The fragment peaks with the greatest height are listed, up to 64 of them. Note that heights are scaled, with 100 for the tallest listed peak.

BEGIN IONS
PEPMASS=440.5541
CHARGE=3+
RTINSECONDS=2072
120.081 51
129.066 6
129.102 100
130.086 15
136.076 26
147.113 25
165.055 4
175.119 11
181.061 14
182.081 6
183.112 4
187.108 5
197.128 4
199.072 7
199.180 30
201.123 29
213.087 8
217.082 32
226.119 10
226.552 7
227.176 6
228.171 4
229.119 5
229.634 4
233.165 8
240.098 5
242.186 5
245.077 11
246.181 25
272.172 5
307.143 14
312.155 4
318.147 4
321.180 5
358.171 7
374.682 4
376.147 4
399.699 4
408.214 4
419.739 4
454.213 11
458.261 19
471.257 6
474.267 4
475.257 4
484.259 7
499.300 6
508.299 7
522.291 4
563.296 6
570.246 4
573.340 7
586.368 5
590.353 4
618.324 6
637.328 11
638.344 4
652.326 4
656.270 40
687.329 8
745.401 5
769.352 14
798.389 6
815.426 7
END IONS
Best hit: DEFLKNDPDVK
Conf.: confident
Mods: none; Elemental formula: C58H90N14O21; Explained intensity: 45%; Species: Fervidobacterium pennivorans; Precursor neutral mass: 1318.640 Da; Cleavage: one end was not made by the enzyme; Stretches of unproven order: D1-E2, F3-L4, N6-D7, P8-D9
Peak annotations: 147.113 = y1; 246.181 = y2; 458.261 = y4; 229.634 = y4^2; 687.329 = y6; 815.426 = y7; 408.214 = y7^2; 245.077 = b2; 129.102 = y1-H2O; 130.086 = y1-NH3; 228.171 = y2-H2O; 399.699 = y7-NH3^2; 217.082 = a2; 312.155 = int. PDV; 358.171 = int. KND; 471.257 = int. LKND; 120.081 = immonium F

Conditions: The sample derives from Fervidobacterium pennivorans DSM 9078. The sample: strain: DSM 9078; genome: CP003260. Digestion enzyme: trypsin. The data come from Orbitrap Exploris 480.